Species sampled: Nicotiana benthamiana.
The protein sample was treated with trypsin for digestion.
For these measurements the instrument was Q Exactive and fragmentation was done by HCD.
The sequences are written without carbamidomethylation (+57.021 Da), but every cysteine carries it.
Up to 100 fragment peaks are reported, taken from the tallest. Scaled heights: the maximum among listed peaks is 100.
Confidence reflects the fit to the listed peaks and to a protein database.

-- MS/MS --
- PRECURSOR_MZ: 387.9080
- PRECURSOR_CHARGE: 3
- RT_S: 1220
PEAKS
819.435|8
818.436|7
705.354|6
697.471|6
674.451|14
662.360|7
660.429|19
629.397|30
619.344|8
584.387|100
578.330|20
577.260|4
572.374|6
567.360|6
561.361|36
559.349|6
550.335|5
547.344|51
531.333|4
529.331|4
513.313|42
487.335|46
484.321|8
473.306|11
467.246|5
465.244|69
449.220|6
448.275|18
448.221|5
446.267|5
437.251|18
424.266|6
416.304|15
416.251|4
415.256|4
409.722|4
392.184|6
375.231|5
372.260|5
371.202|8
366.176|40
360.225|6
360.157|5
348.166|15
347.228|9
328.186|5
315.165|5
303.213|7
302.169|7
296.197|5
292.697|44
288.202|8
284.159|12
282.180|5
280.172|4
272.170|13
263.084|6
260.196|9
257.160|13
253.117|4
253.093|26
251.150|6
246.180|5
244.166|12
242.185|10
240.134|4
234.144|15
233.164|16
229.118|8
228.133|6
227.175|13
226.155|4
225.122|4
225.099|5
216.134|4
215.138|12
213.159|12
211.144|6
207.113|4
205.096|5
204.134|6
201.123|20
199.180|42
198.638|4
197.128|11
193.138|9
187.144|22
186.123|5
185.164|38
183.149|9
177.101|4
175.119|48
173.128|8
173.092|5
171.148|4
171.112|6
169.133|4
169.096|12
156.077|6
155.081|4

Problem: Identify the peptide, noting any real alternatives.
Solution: HDLVLPALKR (almost certain)

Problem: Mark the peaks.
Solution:
y1 175.119
a2 225.099
b2 253.093
internal LPA 282.180
y5(2+) 292.697
y2 303.213
internal DLV 328.186
b3-H2O 348.166
b3 366.176
a4 437.251
b4 465.244
y4 487.335
a5 550.335
y5-NH3 567.360
b5 578.330
y5 584.387
y6 697.471

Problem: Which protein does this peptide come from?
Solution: Methylecgonone reductase-like (LOC104224214, A0A1U7WIQ0, Nicotiana sylvestris), residues 95 to 104; the same sequence is also encoded elsewhere (other genes: 2).